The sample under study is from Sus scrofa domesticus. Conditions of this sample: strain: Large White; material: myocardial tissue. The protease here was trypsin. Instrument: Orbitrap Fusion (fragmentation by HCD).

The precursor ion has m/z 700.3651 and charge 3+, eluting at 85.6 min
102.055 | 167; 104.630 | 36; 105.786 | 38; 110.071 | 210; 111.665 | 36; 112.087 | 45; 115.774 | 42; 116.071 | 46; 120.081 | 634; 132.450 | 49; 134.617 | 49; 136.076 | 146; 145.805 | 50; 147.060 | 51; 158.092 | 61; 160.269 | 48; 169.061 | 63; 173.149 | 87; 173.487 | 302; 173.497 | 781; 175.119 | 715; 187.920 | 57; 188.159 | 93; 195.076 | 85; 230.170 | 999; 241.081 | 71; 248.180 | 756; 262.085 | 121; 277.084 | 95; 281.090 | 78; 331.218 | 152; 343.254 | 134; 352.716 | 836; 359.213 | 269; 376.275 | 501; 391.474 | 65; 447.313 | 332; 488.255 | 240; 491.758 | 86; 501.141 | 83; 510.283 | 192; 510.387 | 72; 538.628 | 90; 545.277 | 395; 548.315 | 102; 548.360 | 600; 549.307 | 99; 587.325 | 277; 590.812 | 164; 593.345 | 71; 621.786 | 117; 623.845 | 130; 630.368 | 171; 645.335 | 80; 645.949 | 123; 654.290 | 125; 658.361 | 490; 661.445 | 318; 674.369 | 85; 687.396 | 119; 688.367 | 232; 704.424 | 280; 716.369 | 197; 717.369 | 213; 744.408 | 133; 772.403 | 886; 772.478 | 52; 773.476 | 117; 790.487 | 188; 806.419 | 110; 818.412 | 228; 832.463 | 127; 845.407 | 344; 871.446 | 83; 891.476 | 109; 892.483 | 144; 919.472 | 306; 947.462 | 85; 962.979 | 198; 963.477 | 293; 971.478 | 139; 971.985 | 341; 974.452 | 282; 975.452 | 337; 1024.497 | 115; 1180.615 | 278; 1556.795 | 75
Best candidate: [TMT6plex]-EEGLNFPTYDGK[TMT6plex]DR, firm, 99%
Modifications: a TMT 6/10/11-plex tag on the N-terminus and a TMT 6/10/11-plex tag on K12
Precursor mass error: -0.1 ppm
Peptide ends: one end was not made by the enzyme
Stretches of unproven order: P7-T8, Y9-D10, G11-D13
Matched peaks:
102.055	imm. E
112.087	imm. R-NH3
120.081	imm. F
136.076	imm. Y
158.092	y1-NH3
175.119	y1
230.170	whole tag
331.218	a1
352.716	y4²⁺
359.213	b1
488.255	b2
491.758	y6²⁺
545.277	b3
590.812	y8²⁺
630.368	a4
658.361	b4
687.396	y4-NH3
704.424	y4
744.408	a5
772.403	b5
806.419	y12²⁺
891.476	a6
919.472	b6
962.979	b13²⁺
963.477	b13²⁺ M+1
1180.615	y8